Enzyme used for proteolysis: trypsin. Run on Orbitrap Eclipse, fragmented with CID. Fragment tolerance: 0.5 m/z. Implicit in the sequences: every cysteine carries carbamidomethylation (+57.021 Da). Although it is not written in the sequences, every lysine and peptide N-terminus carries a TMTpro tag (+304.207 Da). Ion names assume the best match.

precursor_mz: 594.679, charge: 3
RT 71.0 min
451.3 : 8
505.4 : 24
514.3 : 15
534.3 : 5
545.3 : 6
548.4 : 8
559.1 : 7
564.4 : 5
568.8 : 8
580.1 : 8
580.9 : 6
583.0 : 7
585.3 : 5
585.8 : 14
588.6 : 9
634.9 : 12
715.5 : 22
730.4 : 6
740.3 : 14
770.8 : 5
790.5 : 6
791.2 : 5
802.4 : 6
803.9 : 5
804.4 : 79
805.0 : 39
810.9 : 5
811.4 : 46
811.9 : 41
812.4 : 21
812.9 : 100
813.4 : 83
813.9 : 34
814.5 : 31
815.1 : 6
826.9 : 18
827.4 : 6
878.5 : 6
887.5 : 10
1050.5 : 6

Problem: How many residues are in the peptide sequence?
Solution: 12 residues.

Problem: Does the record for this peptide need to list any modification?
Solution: Negative.

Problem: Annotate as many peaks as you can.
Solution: 514.3 y(4), 534.3 y(8)^2, 505.4 b(2), 715.5 b(4), 878.5 b(5), 634.9 b(8)^2, 804.4 b(11)^2, 887.5 y(7)-17, 1050.5 y(8)-17, 740.3 b(10)^2 or y(6)-17, 588.6 parent-18^3

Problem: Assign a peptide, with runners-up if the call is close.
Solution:
  TVPLYFSRPIER - 99%